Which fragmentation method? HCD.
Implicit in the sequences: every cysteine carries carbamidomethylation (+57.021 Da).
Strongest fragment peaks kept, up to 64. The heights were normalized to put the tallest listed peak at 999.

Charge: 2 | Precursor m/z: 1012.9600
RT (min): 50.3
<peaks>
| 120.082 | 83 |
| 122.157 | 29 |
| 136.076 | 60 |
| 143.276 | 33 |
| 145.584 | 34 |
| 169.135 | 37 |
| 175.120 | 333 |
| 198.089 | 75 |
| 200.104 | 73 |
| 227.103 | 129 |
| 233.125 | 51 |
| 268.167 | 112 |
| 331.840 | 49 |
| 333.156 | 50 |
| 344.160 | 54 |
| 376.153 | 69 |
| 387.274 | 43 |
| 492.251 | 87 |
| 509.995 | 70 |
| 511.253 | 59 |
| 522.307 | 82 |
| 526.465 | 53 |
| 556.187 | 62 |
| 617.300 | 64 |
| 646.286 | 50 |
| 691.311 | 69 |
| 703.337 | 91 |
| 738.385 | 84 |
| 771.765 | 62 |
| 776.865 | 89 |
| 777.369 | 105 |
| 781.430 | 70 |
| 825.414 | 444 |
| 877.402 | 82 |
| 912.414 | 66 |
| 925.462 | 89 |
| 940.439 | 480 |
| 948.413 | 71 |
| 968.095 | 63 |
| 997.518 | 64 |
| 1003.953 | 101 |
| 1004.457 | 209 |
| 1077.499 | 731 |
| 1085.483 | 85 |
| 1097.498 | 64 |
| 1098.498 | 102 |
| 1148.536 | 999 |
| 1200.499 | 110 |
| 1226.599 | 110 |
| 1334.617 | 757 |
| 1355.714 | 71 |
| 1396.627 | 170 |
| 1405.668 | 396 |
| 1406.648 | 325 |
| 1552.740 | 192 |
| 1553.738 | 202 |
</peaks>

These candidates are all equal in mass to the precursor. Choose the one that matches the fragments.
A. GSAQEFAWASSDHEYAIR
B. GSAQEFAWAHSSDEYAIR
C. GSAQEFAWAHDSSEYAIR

(C)
Looking at matched b and y ions, we get 12 for A, 14 for B and 17 for C.

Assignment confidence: almost certain, 99%
Identified fragments:
m/z 120.082: imm(F)
m/z 136.076: imm(Y)
m/z 175.120: y1
m/z 198.089: b3-H2O
m/z 200.104: internal-AQ
m/z 344.160: b4
m/z 522.307: y4
m/z 691.311: b7
m/z 703.337: y12++
m/z 738.385: y6
m/z 776.865: y13++
m/z 777.369: y13++ isotope
m/z 825.414: y7
m/z 940.439: y8
m/z 948.413: b9
m/z 1003.953: precursor-H2O++
m/z 1004.457: precursor-NH3++
m/z 1077.499: y9
m/z 1085.483: b10
m/z 1148.536: y10
m/z 1200.499: b11
m/z 1334.617: y11
m/z 1405.668: y12
m/z 1552.740: y13
m/z 1553.738: y13 isotope